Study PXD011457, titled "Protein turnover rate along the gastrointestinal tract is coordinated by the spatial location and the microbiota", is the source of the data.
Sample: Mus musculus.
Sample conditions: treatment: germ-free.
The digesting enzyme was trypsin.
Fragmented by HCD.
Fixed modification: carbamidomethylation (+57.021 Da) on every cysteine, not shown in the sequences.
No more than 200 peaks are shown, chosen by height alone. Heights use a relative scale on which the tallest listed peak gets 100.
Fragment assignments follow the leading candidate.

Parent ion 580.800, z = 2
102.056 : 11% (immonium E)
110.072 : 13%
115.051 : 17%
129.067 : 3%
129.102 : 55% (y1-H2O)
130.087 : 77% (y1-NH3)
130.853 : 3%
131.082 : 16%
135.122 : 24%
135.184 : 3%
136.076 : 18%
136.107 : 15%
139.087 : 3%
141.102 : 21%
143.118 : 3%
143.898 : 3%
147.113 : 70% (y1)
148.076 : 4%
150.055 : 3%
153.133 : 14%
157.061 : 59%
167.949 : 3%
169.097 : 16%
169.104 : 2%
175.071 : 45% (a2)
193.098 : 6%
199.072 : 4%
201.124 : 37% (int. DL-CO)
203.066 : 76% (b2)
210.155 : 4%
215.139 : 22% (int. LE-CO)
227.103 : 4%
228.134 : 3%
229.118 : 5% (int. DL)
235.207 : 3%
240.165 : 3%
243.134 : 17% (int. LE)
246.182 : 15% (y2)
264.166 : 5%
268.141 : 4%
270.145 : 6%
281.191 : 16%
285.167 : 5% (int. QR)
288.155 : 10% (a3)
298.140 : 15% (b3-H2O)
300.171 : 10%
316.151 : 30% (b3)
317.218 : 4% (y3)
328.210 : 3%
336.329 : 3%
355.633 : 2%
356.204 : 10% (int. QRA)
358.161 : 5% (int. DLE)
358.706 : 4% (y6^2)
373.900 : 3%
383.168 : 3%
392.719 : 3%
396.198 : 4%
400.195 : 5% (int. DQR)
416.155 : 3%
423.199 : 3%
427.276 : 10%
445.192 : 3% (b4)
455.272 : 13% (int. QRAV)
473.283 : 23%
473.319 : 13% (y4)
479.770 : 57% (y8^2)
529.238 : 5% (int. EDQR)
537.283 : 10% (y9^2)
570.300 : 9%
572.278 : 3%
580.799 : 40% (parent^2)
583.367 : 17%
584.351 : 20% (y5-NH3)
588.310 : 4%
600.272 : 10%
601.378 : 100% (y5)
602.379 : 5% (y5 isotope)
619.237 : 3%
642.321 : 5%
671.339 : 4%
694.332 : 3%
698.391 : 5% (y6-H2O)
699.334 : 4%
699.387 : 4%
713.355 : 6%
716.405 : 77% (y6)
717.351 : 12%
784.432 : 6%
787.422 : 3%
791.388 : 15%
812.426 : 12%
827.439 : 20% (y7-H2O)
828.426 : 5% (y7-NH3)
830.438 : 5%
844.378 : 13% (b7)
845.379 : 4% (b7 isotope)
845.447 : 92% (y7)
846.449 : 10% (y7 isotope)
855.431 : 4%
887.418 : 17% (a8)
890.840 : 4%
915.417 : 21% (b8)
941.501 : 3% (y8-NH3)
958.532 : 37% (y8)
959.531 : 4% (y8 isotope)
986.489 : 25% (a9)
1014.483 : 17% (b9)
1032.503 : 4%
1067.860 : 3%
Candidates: {"SDLEDQRAVK": "99%"}
PTMs: none
Calculated mass: 1159.5833 Da
Cleavages seen: 9 of 9
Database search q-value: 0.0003
From protein: Ras-related protein Rab-27A (Rab27a, Q9ERI2)
Residues: 135-144
Measured neutral mass: 1159.585 Da
Order not shown by the fragments: none